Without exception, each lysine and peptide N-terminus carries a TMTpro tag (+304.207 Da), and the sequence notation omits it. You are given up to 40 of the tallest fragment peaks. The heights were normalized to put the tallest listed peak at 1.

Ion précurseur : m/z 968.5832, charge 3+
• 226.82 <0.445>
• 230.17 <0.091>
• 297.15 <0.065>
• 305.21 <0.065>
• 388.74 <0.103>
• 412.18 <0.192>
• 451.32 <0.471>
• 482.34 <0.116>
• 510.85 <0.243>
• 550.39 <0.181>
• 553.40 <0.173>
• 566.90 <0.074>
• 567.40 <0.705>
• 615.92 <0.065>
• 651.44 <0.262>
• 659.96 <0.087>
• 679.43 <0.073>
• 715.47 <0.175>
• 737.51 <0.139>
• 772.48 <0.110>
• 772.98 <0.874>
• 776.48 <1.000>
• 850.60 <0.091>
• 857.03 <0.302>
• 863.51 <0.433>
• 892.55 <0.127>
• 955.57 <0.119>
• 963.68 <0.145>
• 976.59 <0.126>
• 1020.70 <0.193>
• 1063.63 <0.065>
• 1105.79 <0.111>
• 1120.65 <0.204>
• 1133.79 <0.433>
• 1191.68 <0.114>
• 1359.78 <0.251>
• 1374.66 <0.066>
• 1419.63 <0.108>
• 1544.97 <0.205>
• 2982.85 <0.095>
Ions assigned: 776.48 [y(4)] | 772.98 [b(9)++] | 567.40 [b(5)++] | 451.32 [y(1)] | 1133.79 [b(5)] | 863.51 [y(5)] | 857.03 [b(11)++] | 651.44 [b(7)++] | 1359.78 [y(11)] | 510.85 [b(4)++] | 1544.97 [b(9)] | 1120.65 [y(8)] | 1020.70 [b(4)] | 412.18 [PAQD internal] | 550.39 [y(2)] | 715.47 [b(8)++] | 963.68 [b(3)] | 737.51 [b(1)] | 892.55 [b(12)++] | 976.59 [y(6)] | 955.57 [b(14)-H2O++] | 482.34 [b(3)++] | 1191.68 [y(9)] | 1105.79 [a(5)] | 388.74 [y(4)++] | 850.60 [b(2)] | 679.43 [y(3)] | 1063.63 [y(7)] | 615.92 [b(6)++] | 305.21 [cleaved tag] | 297.15 [PAQ internal]
Putative peptide: KLLGLPAQDPAAGSLSPEVK
Probability correct: 0.99
Mods: only the fixed ones
Molecular formula: C113[13C]21H226N26[15N]6O37
Calculated monoisotopic mass: 2902.7313 Da
Error: -1.2 ppm
Matched intensity: 86%
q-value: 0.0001
From protein: Component of the Tol biopolymer transport system (Bd2053, Q6MLF8)
Position in protein: 376-395
Precursor neutral mass: 2902.728 Da

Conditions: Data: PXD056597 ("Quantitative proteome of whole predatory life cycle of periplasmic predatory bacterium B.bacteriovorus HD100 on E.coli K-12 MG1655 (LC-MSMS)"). The sample analysed here came from Bdellovibrio bacteriovorus HD100. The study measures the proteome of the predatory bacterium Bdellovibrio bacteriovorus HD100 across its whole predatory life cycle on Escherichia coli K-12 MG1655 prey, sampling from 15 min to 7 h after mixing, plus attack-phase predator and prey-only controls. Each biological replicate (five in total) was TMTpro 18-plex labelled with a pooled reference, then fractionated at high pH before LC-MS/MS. Conditions of this sample: strain: HD100 and K-12 MG1655; material: cell pellet; genotype: wild type; medium: Ca/HEPES buffer. Enzyme: trypsin. MS/MS acquired on Orbitrap Fusion Lumos.